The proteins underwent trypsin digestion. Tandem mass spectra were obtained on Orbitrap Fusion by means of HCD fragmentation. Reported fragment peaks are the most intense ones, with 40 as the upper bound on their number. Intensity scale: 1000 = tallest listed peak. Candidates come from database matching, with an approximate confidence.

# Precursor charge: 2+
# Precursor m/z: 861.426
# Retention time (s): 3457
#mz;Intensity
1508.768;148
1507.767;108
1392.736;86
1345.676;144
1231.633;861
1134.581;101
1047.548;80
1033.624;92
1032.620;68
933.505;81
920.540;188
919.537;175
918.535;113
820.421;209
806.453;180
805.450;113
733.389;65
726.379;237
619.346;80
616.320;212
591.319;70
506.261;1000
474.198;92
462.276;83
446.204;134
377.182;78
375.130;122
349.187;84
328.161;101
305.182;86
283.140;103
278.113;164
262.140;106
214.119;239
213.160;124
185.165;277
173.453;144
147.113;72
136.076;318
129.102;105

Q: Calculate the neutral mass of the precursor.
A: Subtract 1.00728 from the m/z and multiply the result by 2: 1720.837 Da.

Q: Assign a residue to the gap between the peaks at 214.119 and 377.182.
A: It works out to 163.063, which fits tyrosine (Y) (residue mass 163.063).

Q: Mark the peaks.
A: 147.113 = y1 +K | 262.140 = y2 +D | 506.261 = y4 +PF | 619.346 = y5 +I | 733.389 = y6 +N | 820.421 = y7 +S | 933.505 = y8 +L | 1047.548 = y9 +N | 1134.581 = y10 +S | 1231.633 = y11 +P | 616.320 = y11²⁺ | 1345.676 = y12 +N | 214.119 = b3 +GGV | 377.182 = b4 +Y | 129.102 = y1-H2O | 474.198 = b5-NH3 | 349.187 = a4 | 278.113 = YN internal | 136.076 = imm(Y)

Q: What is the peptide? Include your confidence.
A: GGVYNPSNLSNIPFDK - 99%

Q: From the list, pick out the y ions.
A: y1, y2, y4, y5, y6, y7, y8, y9, y10, y11 and y12.

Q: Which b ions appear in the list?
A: b3 and b4.